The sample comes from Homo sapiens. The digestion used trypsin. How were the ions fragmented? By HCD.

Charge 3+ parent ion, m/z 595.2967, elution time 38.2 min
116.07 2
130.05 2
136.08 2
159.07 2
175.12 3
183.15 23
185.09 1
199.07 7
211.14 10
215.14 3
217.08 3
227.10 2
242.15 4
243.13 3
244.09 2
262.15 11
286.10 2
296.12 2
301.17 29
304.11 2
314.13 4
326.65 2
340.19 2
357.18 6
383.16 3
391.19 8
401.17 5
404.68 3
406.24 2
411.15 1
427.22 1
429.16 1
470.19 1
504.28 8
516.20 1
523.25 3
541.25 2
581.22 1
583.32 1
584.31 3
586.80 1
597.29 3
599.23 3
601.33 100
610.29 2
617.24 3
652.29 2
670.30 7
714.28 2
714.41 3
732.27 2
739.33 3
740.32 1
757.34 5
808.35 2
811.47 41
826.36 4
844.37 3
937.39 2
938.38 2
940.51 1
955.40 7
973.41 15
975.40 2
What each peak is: y1 175.12 | internal PI-CO 183.15 | internal PS 185.09 | internal SE-H2O 199.07 | internal PI 211.14 | internal LE-CO 215.14 | internal SE 217.08 | internal EP 227.10 | b2 242.15 | internal LE 243.13 | internal QN(deam) 244.09 | y2 262.15 | internal SES-H2O 286.10 | internal PSE-H2O 296.12 | y5++ 301.17 | internal SES 304.11 | internal PSE 314.13 | internal EPI 340.19 | b3 357.18 | y3 391.19 | internal PSES 401.17 | y7++ 406.24 | internal SEPI 427.22 | internal N(deam)PSE 429.16 | y4 504.28 | b5-H2O 523.25 | y5-H2O 583.32 | y5-NH3 584.31 | y5 601.33 | internal PSESSE 617.24 | b6-H2O 652.29 | b6 670.30 | y6 714.41 | b7-H2O 739.33 | b7 757.34 | y7 811.47 | b8-H2O 826.36 | b8 844.37 | y8 940.51 | b9-H2O 955.40 | b9 973.41
Candidate: LQN(deam)PSESSEPIPLESR (prob. 75%) or LQ(deam)NPSESSEPIPLESR (prob. 25%)
The doubt is over which residue is modified.
Measured neutral mass: 1782.868 Da